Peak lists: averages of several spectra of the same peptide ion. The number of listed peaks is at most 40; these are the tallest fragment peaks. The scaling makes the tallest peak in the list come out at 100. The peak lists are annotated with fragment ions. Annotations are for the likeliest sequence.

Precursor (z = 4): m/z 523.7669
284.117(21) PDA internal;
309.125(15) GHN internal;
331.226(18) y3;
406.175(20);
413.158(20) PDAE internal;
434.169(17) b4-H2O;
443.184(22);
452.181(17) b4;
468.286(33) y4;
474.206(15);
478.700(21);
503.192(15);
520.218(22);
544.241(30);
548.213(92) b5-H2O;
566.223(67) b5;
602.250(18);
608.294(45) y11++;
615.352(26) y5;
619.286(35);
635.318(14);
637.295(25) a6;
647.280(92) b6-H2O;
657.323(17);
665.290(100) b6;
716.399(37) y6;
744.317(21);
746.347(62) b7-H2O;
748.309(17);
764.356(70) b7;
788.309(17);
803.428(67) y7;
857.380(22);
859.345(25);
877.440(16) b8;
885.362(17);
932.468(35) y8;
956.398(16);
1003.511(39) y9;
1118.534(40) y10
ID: EQGHNVVLPDAESTFHAIK
Probability: 99%
Chemical formula: C92H142N26O30 | Order taken from the database: E1-H4, A17-K19

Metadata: The sample is from Zea mays. For these spectra the fragmentation method was CID.